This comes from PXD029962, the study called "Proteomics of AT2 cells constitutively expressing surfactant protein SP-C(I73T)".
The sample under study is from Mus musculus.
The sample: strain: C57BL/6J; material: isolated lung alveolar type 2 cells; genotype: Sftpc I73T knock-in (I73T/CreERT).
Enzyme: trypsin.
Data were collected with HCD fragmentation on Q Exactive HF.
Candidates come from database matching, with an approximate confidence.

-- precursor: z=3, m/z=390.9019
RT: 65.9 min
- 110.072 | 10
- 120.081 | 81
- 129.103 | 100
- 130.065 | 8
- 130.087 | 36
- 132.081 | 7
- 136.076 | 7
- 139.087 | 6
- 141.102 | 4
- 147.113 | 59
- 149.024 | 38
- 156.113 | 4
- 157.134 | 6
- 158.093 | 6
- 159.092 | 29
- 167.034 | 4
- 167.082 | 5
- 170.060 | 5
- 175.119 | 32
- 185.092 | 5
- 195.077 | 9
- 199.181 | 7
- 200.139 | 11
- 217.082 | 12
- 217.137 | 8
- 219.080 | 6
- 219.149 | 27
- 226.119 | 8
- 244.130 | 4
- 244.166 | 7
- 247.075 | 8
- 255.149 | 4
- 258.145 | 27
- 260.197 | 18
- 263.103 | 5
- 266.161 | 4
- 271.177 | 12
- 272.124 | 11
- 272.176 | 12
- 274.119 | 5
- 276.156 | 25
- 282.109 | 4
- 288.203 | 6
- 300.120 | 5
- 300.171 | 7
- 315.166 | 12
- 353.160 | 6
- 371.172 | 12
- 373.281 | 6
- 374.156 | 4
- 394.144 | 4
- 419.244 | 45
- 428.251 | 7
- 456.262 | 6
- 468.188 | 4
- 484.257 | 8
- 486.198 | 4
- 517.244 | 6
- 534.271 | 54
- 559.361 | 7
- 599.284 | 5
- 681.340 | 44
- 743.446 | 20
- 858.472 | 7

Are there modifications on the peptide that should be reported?
No, none to report.

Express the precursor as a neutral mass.
It comes to 1169.684 Da, via (m/z − 1.00728) × 3.

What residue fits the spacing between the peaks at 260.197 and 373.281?
They sit 113.084 apart, and that matches leucine or isoleucine (L/I) (residue mass 113.084).

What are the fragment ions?
147.113: y1 +K | 260.197: y2 +I | 373.281: y3 +I | 559.361: y4 +W | 743.446: y6 +PS | 858.472: y7 +D | 428.251: b4 | 129.103: y1-H2O | 130.087: y1-NH3 | 157.134: a2 | 282.109: int(DPS-H2O) | 300.120: int(DPS) | 315.166: int(AKD) | 353.160: int(PSW-H2O) | 371.172: int(PSW) | 484.257: int(PSWI) | 486.198: int(DPSW) | 159.092: imm W

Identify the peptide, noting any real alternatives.
IAKDPSWIIK [very high]

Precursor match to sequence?
The calculated m/z is 390.9009, so the error is +2.6 ppm.

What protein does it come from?
Presequence protease, mitochondrial (Pitrm1, Q8K411), residues 1027 to 1036.

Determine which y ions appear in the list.
y1, y2, y3, y4, y6 and y7.